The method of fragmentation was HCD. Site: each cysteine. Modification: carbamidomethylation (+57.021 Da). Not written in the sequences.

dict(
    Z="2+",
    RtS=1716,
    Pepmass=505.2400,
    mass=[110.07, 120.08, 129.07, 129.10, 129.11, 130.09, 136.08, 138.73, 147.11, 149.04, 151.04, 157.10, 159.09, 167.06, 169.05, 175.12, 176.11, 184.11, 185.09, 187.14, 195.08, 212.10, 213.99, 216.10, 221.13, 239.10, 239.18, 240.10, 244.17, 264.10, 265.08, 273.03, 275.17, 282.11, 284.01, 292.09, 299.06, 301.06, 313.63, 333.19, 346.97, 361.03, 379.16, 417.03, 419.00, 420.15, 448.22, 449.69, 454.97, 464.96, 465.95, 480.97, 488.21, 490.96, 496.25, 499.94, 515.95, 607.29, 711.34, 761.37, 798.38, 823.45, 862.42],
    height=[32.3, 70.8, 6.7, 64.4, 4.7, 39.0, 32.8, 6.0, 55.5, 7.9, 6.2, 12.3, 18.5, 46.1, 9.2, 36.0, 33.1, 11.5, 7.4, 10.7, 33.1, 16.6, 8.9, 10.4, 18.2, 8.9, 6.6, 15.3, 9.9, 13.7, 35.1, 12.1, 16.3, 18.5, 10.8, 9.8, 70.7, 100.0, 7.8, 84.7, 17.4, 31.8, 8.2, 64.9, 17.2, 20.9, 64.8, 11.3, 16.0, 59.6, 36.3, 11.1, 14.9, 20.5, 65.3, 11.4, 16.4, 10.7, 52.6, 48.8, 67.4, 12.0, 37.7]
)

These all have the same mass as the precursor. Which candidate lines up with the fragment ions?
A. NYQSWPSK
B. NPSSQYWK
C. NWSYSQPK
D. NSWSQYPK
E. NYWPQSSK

The answer is B. Matched b and y fragment ions: 2 for A, 7 for B, 3 for C, 3 for D and 2 for E.

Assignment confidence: confident, 99%
Matched peaks:
333.19	y_2
798.38	y_6
496.25	y_3
448.22	y_7++
129.10	y_1-H2O
147.11	y_1
711.34	y_5
130.09	y_1-NH3
195.08	b_2-NH3
136.08	imm. Y
159.09	imm. W
282.11	b_3-NH3
212.10	b_2
184.11	a_2
607.29	y_4-NH3